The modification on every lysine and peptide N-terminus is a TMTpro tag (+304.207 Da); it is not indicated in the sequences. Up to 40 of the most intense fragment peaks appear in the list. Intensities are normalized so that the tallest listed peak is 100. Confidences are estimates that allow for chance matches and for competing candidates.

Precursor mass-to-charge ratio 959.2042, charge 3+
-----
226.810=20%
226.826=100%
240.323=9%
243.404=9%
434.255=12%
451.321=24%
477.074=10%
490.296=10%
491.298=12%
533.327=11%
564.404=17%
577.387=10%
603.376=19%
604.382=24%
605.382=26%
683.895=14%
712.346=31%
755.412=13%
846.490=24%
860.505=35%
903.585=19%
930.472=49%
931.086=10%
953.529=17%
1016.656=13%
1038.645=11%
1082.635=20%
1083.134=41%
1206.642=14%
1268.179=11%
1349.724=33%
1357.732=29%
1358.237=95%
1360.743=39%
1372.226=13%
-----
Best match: EYDHIKDVNDLPELLK plus a sodium ion in place of a proton (+21.982 Da), site not determined
Est. probability: 0.40
Competing matches: n/a
Observed mass: 2874.591 Da
Annotation: 434.255 (b(1)), 451.321 (y(1)), 564.404 (y(2)), 683.895 (y(9)^2+), 712.346 (b(3)), 755.412 (b(7)^2+), 903.585 (y(5)), 930.472 (b(10)^2+), 953.529 (precursor-17^3+), 1016.656 (y(6)), 1082.635 (y(13)^2+), 1083.134 (y(13)^2+ M+1)

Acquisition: Enzymatic digestion was performed using trypsin. Data acquired on Orbitrap Fusion Lumos.